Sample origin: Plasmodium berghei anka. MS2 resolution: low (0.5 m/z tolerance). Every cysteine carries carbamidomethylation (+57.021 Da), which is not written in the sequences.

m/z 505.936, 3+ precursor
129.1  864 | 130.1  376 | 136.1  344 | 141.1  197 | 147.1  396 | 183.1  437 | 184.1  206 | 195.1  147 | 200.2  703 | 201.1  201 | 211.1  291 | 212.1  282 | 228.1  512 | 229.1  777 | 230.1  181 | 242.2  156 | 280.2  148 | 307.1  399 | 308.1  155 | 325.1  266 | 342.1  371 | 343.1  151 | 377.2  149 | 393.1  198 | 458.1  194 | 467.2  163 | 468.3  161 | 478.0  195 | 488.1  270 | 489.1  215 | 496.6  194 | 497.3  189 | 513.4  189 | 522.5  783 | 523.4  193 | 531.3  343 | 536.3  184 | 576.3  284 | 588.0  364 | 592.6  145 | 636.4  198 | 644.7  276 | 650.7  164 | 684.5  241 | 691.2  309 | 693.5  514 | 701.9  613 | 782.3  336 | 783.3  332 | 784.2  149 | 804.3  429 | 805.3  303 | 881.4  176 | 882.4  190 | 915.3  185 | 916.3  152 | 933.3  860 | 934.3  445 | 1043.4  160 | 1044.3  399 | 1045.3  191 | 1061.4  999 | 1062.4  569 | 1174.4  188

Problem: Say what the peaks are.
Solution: 147.1 (y1); 307.1 (y2); 576.3 (y4); 691.2 (y5); 804.3 (y6); 933.3 (y7); 467.2 (y7^2); 1061.4 (y8); 531.3 (y8^2); 1174.4 (y9); 588.0 (y9^2); 644.7 (y10^2); 701.9 (y11^2); 228.1 (b2); 342.1 (b3); 129.1 (y1-H2O); 325.1 (b3-NH3); 200.2 (a2); 211.1 (b2-NH3 or y3^2); 934.3 (y7 isotope); 1062.4 (y8 isotope)

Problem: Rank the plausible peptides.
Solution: INNIQELDRICK
Est. probability: 99%

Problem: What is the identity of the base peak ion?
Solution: For m/z 1061.4, the assignment is y8: the last 8 residues (QELDRICK), charge 1+.

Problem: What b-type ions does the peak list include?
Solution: b2 and b3.

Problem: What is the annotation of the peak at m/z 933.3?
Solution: Peak at m/z 933.3, assigned y7: the last 7 residues (ELDRICK), charge 1+.

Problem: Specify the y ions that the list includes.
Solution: y1, y2, y4, y5, y6, y7, y8, y9, y10 and y11.